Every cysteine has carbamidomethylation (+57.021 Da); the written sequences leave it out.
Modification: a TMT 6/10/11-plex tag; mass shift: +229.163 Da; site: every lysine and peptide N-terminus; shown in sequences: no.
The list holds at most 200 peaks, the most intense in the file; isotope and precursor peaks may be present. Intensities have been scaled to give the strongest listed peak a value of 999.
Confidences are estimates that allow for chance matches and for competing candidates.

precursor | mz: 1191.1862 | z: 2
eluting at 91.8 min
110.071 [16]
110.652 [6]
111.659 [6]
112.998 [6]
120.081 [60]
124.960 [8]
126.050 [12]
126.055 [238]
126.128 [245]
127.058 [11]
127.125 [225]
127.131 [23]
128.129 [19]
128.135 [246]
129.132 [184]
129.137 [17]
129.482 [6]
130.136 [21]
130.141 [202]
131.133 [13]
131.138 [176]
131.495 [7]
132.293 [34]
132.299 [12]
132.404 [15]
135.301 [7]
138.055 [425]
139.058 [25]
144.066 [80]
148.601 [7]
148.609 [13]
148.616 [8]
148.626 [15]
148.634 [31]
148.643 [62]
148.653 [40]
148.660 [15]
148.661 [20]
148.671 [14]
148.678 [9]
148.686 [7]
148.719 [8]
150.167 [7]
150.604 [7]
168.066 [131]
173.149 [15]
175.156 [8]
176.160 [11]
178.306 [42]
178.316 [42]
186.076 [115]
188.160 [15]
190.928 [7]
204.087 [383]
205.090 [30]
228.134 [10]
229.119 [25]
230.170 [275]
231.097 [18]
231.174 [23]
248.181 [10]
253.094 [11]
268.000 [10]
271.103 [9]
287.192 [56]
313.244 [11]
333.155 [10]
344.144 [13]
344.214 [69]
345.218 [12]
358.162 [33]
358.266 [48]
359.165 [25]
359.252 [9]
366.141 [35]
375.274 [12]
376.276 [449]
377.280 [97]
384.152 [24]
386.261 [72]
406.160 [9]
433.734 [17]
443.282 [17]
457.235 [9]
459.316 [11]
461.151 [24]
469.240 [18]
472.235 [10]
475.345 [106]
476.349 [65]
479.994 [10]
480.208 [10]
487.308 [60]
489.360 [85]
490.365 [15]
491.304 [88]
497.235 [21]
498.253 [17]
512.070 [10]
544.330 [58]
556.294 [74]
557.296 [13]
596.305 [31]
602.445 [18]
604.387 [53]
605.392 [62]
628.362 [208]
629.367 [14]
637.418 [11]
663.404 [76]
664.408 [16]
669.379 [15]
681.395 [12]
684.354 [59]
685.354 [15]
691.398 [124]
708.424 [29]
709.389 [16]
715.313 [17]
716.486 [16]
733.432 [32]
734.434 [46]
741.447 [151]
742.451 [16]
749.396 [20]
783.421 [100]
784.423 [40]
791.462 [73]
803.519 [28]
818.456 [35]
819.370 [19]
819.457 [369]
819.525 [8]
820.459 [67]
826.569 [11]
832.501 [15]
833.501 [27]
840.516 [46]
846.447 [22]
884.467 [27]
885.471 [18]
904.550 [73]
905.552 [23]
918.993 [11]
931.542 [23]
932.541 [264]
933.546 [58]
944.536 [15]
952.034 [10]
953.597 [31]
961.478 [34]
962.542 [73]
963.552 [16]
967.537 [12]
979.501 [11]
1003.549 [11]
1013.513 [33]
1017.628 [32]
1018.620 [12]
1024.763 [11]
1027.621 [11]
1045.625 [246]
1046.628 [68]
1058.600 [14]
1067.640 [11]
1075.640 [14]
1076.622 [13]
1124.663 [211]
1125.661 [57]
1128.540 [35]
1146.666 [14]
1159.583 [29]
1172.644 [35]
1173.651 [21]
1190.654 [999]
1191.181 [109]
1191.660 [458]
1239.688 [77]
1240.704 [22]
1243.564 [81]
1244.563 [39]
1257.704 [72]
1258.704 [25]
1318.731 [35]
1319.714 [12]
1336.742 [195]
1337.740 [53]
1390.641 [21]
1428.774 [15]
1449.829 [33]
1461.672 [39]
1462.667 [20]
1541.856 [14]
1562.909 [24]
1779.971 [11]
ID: GVTGFQILPN(+0.98)GNIVLHDK
Assignment confidence: near certain, 99%
Monoisotopic mass: 2380.3520 Da
Intensity explained: 50%
Bonds covered: 17 of 17
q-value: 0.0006
Precursor neutral mass: 2380.358 Da
Assigned peaks: 110.071 imm H | 120.081 imm F | 126.128 tag reporter | 127.125 tag reporter | 127.131 tag reporter | 128.129 tag reporter | 128.135 tag reporter | 129.132 tag reporter | 129.137 tag reporter | 130.136 tag reporter | 130.141 tag reporter | 131.133 tag reporter | 131.138 tag reporter | 228.134 int NI | 230.170 cleaved tag | 231.174 cleaved tag iso1 | 253.094 int HD | 287.192 b1 | 333.155 int GFQ | 358.266 a2 | 359.252 y1-NH3 | 376.276 y1 | 377.280 y1 iso1 | 384.152 int PN(+0.98)GN | 386.261 b2 | 459.316 a3 | 487.308 b3 | 491.304 y2 | 497.235 int PN(+0.98)GNI | 544.330 b4 | 596.305 int PN(+0.98)GNIV | 628.362 y3 | 629.367 y3 iso1 | 663.404 a5 | 664.408 a5 iso1 | 691.398 b5 | 741.447 y4 | 742.451 y4 iso1 | 791.462 a6 | 819.457 b6 | 820.459 b6 iso1 | 840.516 y5 | 904.550 a7 | 905.552 a7 iso1 | 932.541 b7 | 933.546 b7 iso1 | 953.597 y6 | 1003.549 b17^2 | 1017.628 a8 | 1027.621 b8-H2O | 1045.625 b8 | 1046.628 b8 iso1 | 1067.640 y7 | 1124.663 y8 | 1125.661 y8 iso1 | 1191.181 p^2 | 1239.688 y9 | 1257.704 b10 | 1258.704 b10 iso1 | 1318.731 y10-H2O | 1319.714 y10-NH3 | 1336.742 y10 | 1337.740 y10 iso1 | 1428.774 b12 | 1449.829 y11 | 1541.856 b13 | 1562.909 y12

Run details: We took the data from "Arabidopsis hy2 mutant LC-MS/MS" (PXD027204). The origin of the sample is Arabidopsis thaliana. Sample conditions: strain: Col-4; material: seedlings; genotype: wild type; medium: half-strength Murashige and Skoog, 1% sucrose, agar; fraction: 5. For digestion, trypsin was used. Recorded with HCD fragmentation (instrument: Orbitrap Fusion Lumos).